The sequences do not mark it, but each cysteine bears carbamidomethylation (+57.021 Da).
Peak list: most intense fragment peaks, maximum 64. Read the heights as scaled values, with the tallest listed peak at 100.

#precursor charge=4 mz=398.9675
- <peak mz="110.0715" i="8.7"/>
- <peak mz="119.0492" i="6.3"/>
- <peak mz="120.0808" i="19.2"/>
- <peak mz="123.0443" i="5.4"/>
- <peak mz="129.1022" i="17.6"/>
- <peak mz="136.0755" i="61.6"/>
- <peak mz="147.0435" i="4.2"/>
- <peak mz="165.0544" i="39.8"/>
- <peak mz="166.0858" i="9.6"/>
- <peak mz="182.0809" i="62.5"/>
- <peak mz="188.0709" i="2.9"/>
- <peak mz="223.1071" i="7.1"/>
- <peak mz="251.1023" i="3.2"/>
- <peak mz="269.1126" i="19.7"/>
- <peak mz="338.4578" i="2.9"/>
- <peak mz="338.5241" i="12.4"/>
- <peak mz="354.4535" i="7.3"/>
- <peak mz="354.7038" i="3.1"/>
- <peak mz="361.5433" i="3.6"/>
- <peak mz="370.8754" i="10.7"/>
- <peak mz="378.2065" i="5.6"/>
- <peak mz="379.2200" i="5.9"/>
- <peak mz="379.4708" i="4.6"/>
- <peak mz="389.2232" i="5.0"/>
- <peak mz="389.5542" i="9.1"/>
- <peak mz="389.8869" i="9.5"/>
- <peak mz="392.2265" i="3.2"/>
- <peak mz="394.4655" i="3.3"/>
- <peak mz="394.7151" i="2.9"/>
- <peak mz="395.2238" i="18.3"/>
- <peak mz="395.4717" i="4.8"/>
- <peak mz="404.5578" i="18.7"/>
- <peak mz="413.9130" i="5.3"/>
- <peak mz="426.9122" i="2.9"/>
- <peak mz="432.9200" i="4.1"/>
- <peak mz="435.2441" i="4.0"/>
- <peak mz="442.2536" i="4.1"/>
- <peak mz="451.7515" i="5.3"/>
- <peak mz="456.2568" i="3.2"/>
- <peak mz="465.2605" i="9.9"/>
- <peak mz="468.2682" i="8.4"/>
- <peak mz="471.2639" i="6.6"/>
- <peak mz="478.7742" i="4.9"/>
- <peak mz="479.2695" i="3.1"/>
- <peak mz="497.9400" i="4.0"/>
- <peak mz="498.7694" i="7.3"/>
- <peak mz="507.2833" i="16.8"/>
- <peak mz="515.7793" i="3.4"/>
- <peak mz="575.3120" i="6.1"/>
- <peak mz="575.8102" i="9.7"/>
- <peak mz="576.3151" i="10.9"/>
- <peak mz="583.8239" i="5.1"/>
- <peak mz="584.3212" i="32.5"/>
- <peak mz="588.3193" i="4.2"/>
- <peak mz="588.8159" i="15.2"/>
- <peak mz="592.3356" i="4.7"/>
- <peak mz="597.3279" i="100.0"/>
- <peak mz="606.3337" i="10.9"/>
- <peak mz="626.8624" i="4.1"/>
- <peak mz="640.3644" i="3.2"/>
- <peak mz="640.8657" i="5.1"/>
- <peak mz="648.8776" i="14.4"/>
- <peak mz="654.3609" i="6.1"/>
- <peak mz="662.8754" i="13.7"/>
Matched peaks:
* 182.0809 = y(1)+
* 269.1126 = y(2)+
* 478.7742 = b(7)++
* 507.2833 = b(8)++
* 338.5241 = b(8)+++
* 370.8754 = b(9)+++
* 606.3337 = b(10)++
* 404.5578 = b(10)+++
* 662.8754 = b(11)++
* 442.2536 = b(11)+++
* 471.2639 = b(12)+++
* 251.1023 = y(2)-H2O+
* 498.7694 = b(8)-NH3++
* 597.3279 = b(10)-H2O++
* 654.3609 = b(11)-NH3++
* 394.4655 = p-H2O++++
* 394.7151 = p-NH3++++
* 136.0755 = imm Y
Best candidate: KRRRTEEGPTLSY, 98%
PTMs: none | Elemental formula: C67H113N23O22 | Calculated mass: 1591.8431 Da | Share of listed intensity explained: 50% | Bond coverage: 6 of 12 | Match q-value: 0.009 | Organism: Homo sapiens

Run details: Taxon: Homo sapiens. Proteins were digested with chymotrypsin. The measurements used Q Exactive Plus as the mass spectrometer and HCD for fragmentation.